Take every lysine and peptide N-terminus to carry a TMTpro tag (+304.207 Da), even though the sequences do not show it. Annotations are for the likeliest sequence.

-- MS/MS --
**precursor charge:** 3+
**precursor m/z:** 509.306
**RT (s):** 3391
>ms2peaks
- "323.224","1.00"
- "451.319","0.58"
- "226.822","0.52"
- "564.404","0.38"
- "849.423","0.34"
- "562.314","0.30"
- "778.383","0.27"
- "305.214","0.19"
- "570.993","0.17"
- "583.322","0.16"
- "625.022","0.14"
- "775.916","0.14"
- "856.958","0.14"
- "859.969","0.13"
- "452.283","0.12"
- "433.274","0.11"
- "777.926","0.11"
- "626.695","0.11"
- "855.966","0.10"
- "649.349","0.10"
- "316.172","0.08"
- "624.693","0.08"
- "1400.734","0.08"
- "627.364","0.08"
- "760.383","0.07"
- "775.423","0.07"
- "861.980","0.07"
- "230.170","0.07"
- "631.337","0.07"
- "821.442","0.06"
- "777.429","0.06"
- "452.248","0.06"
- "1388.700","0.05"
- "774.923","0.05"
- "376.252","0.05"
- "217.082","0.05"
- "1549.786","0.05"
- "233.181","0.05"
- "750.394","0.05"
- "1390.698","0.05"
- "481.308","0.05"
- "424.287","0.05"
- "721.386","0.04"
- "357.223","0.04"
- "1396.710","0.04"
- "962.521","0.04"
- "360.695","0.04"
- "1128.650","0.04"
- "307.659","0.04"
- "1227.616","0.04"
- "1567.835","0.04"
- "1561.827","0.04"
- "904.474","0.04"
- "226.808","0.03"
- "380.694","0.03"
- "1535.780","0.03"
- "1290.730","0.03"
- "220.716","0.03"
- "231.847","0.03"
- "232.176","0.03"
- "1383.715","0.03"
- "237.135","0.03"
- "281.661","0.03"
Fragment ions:
* 451.319 = y1
* 564.404 = y2
* 433.274 = b1
* 562.314 = b2
* 649.349 = b3
* 778.383 = b4
* 849.423 = b5
* 962.521 = b6
* 631.337 = b3-H2O
* 760.383 = b4-H2O
* 750.394 = a4
* 305.214 = whole tag
Matches:
#1 QESEALLK | 0.99
Modified residues: only the fixed ones
Formula: C55[13C]14H118N12[15N]4O21
Theoretical neutral mass: 1524.9009 Da
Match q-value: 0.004
Protein match: Large Ala/Glu-rich protein (Bd1169, Q6MNR9)
Position in protein: 273-280

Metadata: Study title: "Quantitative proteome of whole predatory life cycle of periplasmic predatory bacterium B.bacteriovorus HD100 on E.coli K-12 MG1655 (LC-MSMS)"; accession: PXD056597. Sample origin: Bdellovibrio bacteriovorus HD100. Conditions of this sample: strain: HD100 and K-12 MG1655; material: cell pellet; genotype: wild type; medium: Ca/HEPES buffer. Digested with trypsin. Acquisition instrument: Orbitrap Fusion Lumos.